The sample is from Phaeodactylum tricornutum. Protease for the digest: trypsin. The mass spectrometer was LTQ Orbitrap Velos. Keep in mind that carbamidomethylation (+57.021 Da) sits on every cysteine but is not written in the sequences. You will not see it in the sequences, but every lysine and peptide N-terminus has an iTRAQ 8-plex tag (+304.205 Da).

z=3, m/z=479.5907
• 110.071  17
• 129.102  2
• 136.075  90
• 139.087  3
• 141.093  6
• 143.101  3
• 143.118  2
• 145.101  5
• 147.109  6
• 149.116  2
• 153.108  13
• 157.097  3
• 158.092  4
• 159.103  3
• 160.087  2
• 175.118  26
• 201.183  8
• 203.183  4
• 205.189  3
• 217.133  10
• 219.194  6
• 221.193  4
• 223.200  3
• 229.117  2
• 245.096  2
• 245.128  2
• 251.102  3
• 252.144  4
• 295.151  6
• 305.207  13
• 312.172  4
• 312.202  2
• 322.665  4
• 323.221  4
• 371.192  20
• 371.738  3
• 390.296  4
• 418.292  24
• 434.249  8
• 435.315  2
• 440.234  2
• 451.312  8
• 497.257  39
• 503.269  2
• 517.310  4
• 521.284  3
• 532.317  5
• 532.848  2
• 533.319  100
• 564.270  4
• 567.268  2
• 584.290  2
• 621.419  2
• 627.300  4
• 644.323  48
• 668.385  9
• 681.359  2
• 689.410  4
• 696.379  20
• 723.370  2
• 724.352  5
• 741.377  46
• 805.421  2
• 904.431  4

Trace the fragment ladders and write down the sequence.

Taking the precursor at m/z 479.5907 with its charge of 3+, we get a neutral mass of 1435.750 Da.

y ions: C-terminus first, starting mass water plus a proton (19.018):
y1 175.118: +156.100 = R
y2 312.172: +137.054 = H
y3 440.234: +128.062 = Q
y4 497.257: +57.023 = G
y5 644.323: +147.066 = F
y6 741.377: +97.054 = P
y7 904.431: +163.054 = Y
The whole peptide (MH+) lies 532.33 above the last y ion, matching tentatively D + L/I, or E + V, after taking off the terminal +304.21, order unknown

b series read N-terminus first; origin at a proton (1.007):
b1 418.292: +417.285 = L/I with the terminal +304.21
b2 533.319: +115.027 = D
b3 696.379: +163.060 = Y

IDYPFGQHR, calculated mass 1435.752 Da, is the peptide that was matched. Caveat: nothing in these steps tells L from I.

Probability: 0.99
Interpreted peaks: 110.071 H immonium, 136.075 Y immonium, 158.092 y1-NH3, 175.118 y1, 217.133 internal PF-CO, 245.128 internal PF, 295.151 y2-NH3, 312.172 y2, 322.665 y5(2+), 371.192 y6(2+), 390.296 a1, 418.292 b1, 440.234 y3, 497.257 y4, 533.319 b2, 567.268 internal PFGQH, 627.300 y5-NH3, 644.323 y5, 668.385 a3, 696.379 b3, 724.352 y6-NH3, 741.377 y6, 904.431 y7